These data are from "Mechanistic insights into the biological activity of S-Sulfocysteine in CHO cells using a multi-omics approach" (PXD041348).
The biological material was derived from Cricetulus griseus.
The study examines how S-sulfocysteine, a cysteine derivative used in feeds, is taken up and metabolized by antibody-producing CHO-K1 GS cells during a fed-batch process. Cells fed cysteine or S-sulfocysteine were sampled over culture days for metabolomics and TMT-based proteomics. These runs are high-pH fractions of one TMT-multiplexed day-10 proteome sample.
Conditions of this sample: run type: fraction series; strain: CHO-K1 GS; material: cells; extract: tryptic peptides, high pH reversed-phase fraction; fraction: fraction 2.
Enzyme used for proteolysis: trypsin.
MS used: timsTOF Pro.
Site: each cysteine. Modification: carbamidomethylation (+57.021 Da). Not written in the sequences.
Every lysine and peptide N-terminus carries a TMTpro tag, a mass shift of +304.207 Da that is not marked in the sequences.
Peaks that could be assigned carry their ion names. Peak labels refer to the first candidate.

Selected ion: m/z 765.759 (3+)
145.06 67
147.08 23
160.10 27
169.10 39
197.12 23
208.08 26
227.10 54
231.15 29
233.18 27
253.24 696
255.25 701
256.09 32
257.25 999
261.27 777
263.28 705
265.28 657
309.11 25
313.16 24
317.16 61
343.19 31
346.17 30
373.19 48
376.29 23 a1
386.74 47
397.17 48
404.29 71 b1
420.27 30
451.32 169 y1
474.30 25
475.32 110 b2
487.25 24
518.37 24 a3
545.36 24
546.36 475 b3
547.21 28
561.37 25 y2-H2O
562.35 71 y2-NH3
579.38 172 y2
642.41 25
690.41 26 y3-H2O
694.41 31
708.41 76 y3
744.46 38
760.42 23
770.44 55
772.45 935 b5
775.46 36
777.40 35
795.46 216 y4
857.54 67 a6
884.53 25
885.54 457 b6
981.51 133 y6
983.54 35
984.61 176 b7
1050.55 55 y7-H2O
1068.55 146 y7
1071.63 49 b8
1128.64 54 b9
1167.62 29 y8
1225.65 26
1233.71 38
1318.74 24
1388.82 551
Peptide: VAAPEIVSGVSGESEQK [near certain, 99%]
Modifications: only the fixed ones | Elemental formula: C87[13C]14H169N21[15N]4O34 | Explained intensity: 36% | Bonds covered: 14 of 16 | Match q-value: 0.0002 | Neutral mass: 2294.255 Da